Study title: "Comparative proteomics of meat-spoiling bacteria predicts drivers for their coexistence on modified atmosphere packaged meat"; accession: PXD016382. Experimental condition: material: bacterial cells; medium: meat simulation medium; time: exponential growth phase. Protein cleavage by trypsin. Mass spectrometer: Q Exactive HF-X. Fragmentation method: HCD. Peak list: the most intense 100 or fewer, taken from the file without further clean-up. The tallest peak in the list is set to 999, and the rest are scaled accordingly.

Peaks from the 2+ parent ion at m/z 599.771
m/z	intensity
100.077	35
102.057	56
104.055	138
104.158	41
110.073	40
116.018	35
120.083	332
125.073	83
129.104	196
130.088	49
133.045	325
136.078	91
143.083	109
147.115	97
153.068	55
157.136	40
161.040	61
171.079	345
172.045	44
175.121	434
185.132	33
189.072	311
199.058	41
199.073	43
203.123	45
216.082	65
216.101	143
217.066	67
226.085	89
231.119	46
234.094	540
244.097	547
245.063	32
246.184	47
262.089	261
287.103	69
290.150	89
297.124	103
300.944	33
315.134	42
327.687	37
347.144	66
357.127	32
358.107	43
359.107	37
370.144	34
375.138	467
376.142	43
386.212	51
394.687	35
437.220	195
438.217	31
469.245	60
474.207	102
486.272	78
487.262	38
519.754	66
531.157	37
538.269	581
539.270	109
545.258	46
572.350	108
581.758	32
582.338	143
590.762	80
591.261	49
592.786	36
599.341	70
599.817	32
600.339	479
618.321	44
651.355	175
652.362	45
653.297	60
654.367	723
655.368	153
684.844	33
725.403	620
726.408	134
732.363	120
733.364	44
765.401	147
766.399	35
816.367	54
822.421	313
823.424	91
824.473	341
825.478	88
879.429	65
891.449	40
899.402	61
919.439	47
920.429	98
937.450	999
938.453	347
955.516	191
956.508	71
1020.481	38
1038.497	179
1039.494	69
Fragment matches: 175.121 (y1), 290.150 (y2), 437.220 (y3), 538.269 (y4), 651.355 (y5), 765.401 (y6), 822.421 (y7), 937.450 (y8), 1038.497 (y9), 519.754 (y9 2+), 262.089 (b2), 919.439 (y8-H2O), 920.429 (y8-NH3), 1020.481 (y9-H2O), 531.157 (b5-NH3), 133.045 (a1), 234.094 (a2), 590.762 (precursor-H2O 2+), 287.103 (int. N[Deamidated]GN), 120.083 (F immonium), 539.270 (y4 isotope), 591.261 (precursor-H2O 2+ isotope), 652.362 (y5 isotope), 766.399 (y6 isotope), 823.424 (y7 isotope), 938.453 (y8 isotope), 1039.494 (y9 isotope)
ID: C[Carbamidomethyl]TN[Deamidated]GNITFDR (99%)
Calculated mass: 1197.5084 Da
Explained intensity: 41%
Measured neutral mass: 1197.527 Da